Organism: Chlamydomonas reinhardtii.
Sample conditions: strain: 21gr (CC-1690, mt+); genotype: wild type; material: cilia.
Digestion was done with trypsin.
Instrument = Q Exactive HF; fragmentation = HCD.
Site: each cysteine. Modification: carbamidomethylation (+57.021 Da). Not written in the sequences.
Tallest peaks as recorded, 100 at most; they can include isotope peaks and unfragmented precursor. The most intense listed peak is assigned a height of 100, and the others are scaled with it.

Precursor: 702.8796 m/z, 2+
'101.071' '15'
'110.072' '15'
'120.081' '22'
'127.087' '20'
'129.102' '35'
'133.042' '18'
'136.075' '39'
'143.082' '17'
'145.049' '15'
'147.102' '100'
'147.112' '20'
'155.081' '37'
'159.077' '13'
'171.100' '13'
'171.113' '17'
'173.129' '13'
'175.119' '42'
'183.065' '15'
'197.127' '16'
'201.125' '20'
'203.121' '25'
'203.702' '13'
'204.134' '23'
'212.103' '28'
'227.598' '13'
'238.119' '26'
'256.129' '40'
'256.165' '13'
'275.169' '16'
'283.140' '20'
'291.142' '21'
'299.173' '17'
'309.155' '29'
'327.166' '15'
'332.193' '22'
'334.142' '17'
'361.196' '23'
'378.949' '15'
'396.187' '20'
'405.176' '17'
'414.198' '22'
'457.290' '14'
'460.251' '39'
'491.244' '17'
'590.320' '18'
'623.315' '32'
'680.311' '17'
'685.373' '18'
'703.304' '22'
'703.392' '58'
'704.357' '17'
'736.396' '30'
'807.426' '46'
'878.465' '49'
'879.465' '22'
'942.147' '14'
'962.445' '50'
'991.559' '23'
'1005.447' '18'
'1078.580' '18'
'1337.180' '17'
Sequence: PGTASLAAIYGAGAGK [99%]
Mods: none | Molecular formula: C62H101N17O20 | Mass error: +2.7 ppm | Intensity explained: 49% | Bonds covered: 13 of 15 | Protein: Uncharacterized protein (CHLRE_16g669750v5, A0A2K3CUA6) | Organism: Chlamydomonas reinhardtii
Ions assigned:
mz,ion
127.087,a2+
129.102,y1-H2O+
136.075,imm(Y)
143.082,int. AA
147.112,y1+
155.081,b2+
159.077,int. GT
173.129,int. SL-CO
201.125,int. SL
204.134,y2+
238.119,b3-H2O+
256.129,b3+
256.165,int. LAA
275.169,y3+
299.173,a4+
309.155,b4-H2O+
327.166,b4+
332.193,y4+
396.187,b5-H2O+
414.198,b5+
460.251,y6+
623.315,y7+
736.396,y8+
807.426,y9+
878.465,y10+
879.465,y10+ iso1
991.559,y11+
1078.580,y12+